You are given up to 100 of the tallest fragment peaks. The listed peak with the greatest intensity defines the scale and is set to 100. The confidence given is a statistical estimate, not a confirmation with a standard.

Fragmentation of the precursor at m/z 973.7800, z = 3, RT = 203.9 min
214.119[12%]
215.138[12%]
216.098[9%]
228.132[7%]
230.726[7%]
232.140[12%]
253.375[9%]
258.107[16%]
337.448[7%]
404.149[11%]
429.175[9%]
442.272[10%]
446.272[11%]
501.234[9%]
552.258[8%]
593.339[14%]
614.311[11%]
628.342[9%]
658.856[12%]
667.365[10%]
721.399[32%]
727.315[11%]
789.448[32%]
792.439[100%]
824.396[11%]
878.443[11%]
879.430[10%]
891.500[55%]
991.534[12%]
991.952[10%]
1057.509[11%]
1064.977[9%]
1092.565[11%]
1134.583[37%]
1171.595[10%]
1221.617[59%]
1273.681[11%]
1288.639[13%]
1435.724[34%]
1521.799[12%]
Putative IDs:
#1 GEAYNLFEHNC[+57.0215]NTFSNEVAQFLTGR via the M+1 peak 85%
Modifications: carbamidomethylation on C11
Elemental formula: C127H184N36O42S
Source protein: Desumoylating isopeptidase 1 (DESI1, Q6ICB0)
Residues: 98-122
Protein's organism: Homo sapiens
Residues whose order the peaks leave open: G1-A3, Y4-F14, N16-E17, L22-T23, G24-R25
Assignments: 215.14 internal LT, 216.10 internal NT, 228.13 internal NL, 232.14 y2, 258.11 b3, 446.27 y4, 593.34 y5, 721.40 y6, 792.44 y7, 891.50 y8, 1134.58 y10, 1221.62 y11

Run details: Sample origin: Homo sapiens. Sample details: material: cultured cells; medium: RPMI 1640 with 10% fetal calf serum. Proteolysis: trypsin. The fragmentation method was HCD.